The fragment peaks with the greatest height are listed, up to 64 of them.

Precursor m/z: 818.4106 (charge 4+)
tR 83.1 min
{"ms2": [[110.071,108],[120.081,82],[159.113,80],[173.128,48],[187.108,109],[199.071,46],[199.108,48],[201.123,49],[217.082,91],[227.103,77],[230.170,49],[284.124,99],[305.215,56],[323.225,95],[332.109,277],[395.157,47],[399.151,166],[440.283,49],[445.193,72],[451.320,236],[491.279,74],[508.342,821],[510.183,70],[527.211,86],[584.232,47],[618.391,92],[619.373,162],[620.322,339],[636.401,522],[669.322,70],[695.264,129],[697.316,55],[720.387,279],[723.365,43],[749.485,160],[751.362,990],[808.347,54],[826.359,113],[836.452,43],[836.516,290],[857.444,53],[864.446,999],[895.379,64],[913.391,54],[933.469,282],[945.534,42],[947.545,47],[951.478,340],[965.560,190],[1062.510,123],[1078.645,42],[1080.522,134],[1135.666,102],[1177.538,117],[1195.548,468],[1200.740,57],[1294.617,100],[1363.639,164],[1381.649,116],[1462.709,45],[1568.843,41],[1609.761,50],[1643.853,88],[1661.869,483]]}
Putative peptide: [TMTpro]-ADEMLSEDVSVEPEGDQGLESLQGK[TMTpro]
Confidence: 99%
Could also be: -
Formula: C125[13C]14H226N30[15N]4O53S
Precursor mass error: +0.8 ppm
Backbone bonds with an ion: 18 of 24
Marked peaks: 159.113 = VS-CO internal | 173.128 = LS-CO internal | 187.108 = VS internal | 199.071 = SE-H2O internal | 199.108 = EP-CO internal | 201.123 = LS internal | 217.082 = SE internal | 227.103 = EP internal | 284.124 = PEG internal | 305.215 = tag ion | 332.109 = SED internal | 399.151 = PEGD internal | 445.193 = LSED internal | 451.320 = y1 | 491.279 = b2 | 508.342 = y2 | 527.211 = PEGDQ internal | 584.232 = PEGDQG internal | 618.391 = y3-H2O | 619.373 = y3-NH3 | 620.322 = b3 | 636.401 = y3 | 723.365 = a4 | 749.485 = y4 | 751.362 = b4 | 836.452 = a5 | 836.516 = y5 | 864.446 = b5 | 933.469 = b6-H2O | 947.545 = y6-H2O | 951.478 = b6 | 965.560 = y6 | 1062.510 = b7-H2O | 1078.645 = y7 | 1080.522 = b7 | 1135.666 = y8 | 1177.538 = b8-H2O | 1195.548 = b8 | 1294.617 = b9 | 1363.639 = b10-H2O | 1381.649 = b10 | 1462.709 = b11-H2O | 1609.761 = b12 | 1643.853 = y13-H2O | 1661.869 = y13

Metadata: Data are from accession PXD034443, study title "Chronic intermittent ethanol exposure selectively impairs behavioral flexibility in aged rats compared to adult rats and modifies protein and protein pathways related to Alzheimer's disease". Species of origin: Rattus norvegicus. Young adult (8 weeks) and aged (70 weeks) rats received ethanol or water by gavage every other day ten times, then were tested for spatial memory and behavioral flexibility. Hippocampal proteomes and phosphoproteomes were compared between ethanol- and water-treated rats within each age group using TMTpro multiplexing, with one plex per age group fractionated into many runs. Conditions of this sample: material: hippocampus; time: aged (70 weeks old at start); tmt mix: ethanol gavage and water gavage rats; fraction: 7. Digestion enzyme: trypsin. MS/MS acquired on Q Exactive HF.